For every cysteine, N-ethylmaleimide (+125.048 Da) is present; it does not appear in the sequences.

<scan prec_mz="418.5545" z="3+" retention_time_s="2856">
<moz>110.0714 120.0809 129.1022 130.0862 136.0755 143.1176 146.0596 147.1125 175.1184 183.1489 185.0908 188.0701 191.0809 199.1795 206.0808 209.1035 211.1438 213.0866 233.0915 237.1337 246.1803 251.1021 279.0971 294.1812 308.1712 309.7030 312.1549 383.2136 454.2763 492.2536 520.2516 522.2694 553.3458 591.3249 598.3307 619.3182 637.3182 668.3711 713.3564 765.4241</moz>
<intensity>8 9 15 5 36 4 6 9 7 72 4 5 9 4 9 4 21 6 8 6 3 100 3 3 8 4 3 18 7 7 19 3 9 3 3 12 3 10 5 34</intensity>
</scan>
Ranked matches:
#1 DYPLPDVAHVK (0.99)
PTMs: none
Molecular formula: C58H88N14O17
Theoretical neutral mass: 1252.6452 Da
Precursor error: -2.8 ppm
Cleavages seen: 7 of 10
Taxon: Rattus norvegicus
Measured neutral mass: 1252.642 Da
Order taken from the database: D1-Y2, P3-L4, A8-H9
Ion assignments: [(110.0714, "imm. H"), (129.1022, "y1-H2O"), (130.0862, "y1-NH3"), (136.0755, "imm. Y"), (147.1125, "y1"), (183.1489, "internal-PL-CO"), (185.0908, "internal-PD-CO"), (209.1035, "internal-AH"), (211.1438, "internal-PL"), (213.0866, "internal-PD"), (237.1337, "internal-HV"), (246.1803, "y2"), (251.1021, "a2"), (279.0971, "b2"), (308.1712, "internal-VAH"), (312.1549, "internal-PDV"), (383.2136, "y7^2"), (454.2763, "y4"), (520.2516, "internal-PDVAH"), (553.3458, "y5"), (619.3182, "internal-PDVAHV"), (668.3711, "y6"), (765.4241, "y7")]

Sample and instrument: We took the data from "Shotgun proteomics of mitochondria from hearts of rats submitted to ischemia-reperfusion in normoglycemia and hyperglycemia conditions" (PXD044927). The sample under study is from Rattus norvegicus. Study of how hyperglycemia affects heart sensitivity to ischemia-reperfusion. Isolated rat hearts were perfused ex vivo with normoglycemic or hyperglycemic Krebs-Henseleit buffer and submitted to ischemia-reperfusion, and cardiac mitochondria were analysed by label-free shotgun proteomics. The sample: material: cardiac mitochondria; treatment: ex vivo ischemia-reperfusion; medium: hyperglycemic Krebs-Henseleit buffer. The protease used was trypsin. Spectra were acquired on Q Exactive HF.